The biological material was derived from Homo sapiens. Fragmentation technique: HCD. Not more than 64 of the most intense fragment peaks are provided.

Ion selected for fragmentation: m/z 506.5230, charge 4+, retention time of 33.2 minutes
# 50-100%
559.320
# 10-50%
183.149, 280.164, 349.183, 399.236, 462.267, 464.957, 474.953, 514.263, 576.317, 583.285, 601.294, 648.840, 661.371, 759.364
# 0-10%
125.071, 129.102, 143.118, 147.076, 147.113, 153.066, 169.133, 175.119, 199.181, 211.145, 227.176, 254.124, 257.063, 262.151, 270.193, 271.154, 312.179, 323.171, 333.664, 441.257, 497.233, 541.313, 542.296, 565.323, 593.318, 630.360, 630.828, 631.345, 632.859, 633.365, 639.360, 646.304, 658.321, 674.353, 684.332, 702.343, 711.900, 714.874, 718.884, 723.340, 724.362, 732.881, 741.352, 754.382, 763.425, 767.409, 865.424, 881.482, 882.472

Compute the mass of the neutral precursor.
2022.063 Da, from (m/z − 1.00728) × 4.

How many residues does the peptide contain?
19 residues long.

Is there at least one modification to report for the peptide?
No, nothing to report.

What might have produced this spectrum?
RIEDSTGLNRPGPAPLSSR - confident, 99%

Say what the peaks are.
175.119 -> y1 | 183.149 -> internal PL-28 | 211.145 -> internal PL | 262.151 -> y2 | 270.193 -> b2 | 280.164 -> y5(2+) | 323.171 -> internal PGPA | 349.183 -> y3 | 399.236 -> b3 | 441.257 -> internal GLNR | 462.267 -> y4 | 497.233 -> b4-17 | 514.263 -> b4 | 541.313 -> y5-18 | 542.296 -> y5-17 | 559.320 -> y5 | 576.317 -> y11(2+) | 583.285 -> b5-18 | 601.294 -> b5 | 630.360 -> y6 | 632.859 -> y12(2+) | 633.365 -> y12(2+) isotope | 648.840 -> b12(2+) | 661.371 -> y13(2+) | 684.332 -> b6-18 | 702.343 -> b6 | 711.900 -> y14(2+) | 724.362 -> b14-17(2+) | 732.881 -> b14(2+) | 741.352 -> b7-18 | 759.364 -> b7 | 767.409 -> y8-17 | 881.482 -> y9

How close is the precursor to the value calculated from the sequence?
Taking 506.5224 as the calculated m/z, the error equals +1.1 ppm.

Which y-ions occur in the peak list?
y1, y2, y3, y4, y5, y6, y9, y11, y12, y13 and y14.

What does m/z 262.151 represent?
Identity of m/z 262.151: y2 - the last 2 residues (SR), charge 1+.